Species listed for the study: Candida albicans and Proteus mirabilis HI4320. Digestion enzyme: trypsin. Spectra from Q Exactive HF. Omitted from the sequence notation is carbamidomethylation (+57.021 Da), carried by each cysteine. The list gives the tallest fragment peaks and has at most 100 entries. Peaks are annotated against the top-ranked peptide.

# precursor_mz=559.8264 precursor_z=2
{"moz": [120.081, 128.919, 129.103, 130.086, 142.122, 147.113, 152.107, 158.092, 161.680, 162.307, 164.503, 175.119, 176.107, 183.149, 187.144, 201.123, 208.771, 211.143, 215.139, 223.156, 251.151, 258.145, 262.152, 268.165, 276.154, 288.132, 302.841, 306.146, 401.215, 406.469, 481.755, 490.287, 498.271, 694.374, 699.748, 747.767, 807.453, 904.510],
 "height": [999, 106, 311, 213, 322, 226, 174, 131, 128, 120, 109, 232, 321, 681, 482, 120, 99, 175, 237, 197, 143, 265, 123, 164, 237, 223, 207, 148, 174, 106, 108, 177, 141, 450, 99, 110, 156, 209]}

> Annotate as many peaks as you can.
120.081 [imm F]; 129.103 [y1-H2O]; 130.086 [y1-NH3]; 147.113 [y1]; 183.149 [PL-CO internal]; 187.144 [a2]; 211.143 [PL internal]; 215.139 [b2]; 258.145 [y2-H2O]; 268.165 [PLG internal]; 276.154 [y2]; 288.132 [GFT-H2O internal]; 306.146 [GFT internal]; 490.287 [y4]; 694.374 [y6]; 807.453 [y7]; 904.510 [y8]

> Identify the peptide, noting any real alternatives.
LTPLGFTIEK
Match probability: 0.99
Other contenders: nothing close

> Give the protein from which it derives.
Succinyl-diaminopimelate desuccinylase (dapE, B4EY70, Proteus mirabilis), residues 33 to 42.